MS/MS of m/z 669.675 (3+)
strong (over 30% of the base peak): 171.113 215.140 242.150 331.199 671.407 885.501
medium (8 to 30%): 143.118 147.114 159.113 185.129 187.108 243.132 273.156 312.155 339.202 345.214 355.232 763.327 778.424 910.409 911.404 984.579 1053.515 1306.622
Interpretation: EISVSGKPVTVFGEMDPSK
P(correct): 0.90
Formula: C88H143N21O30S
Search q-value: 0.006
Protein: glyceraldehyde-3-phosphate dehydrogenase (phosphorylating) (THAPSDRAFT_28239, B8C246)
Measured neutral mass: 2006.003 Da
Marked peaks: y1 at 147.114, a2 at 215.140, b2 at 243.132, int SGK at 273.156, b3-H2O at 312.155, y3 at 331.199, y7 at 763.327, y8 at 910.409, y12 at 1306.622

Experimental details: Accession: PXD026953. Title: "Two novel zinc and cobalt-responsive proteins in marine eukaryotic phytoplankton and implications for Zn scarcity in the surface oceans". Recorded for this sample: organism: Thalassiosira pseudonana; strain: CCMP1335; material: whole cells; treatment: zinc added (no cobalt); time: log phase; medium: EDTA-buffered trace metal seawater medium. Digest: trypsin. Instrument used: Q Exactive.